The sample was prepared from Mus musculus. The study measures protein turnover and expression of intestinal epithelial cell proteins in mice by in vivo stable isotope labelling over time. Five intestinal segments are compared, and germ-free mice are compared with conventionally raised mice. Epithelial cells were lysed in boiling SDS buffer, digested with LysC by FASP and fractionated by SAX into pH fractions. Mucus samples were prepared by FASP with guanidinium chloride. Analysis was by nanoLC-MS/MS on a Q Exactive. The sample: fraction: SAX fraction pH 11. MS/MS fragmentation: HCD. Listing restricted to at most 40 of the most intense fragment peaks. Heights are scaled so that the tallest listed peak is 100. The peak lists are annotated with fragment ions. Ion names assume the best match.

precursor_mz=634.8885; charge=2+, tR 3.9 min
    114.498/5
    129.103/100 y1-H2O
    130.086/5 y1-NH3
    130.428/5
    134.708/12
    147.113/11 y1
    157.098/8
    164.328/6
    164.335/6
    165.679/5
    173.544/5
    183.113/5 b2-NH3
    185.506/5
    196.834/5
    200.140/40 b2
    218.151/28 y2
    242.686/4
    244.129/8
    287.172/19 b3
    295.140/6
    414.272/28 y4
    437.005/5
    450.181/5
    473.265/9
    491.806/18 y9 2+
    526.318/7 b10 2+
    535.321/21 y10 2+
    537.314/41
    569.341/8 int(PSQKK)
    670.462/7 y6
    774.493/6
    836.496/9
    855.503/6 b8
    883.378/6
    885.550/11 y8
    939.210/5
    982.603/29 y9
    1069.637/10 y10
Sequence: AKSPSQKKPVAK (high, 99%)
Mods: none | Backbone bonds with an ion: 7 of 11 | Precursor neutral mass: 1267.762 Da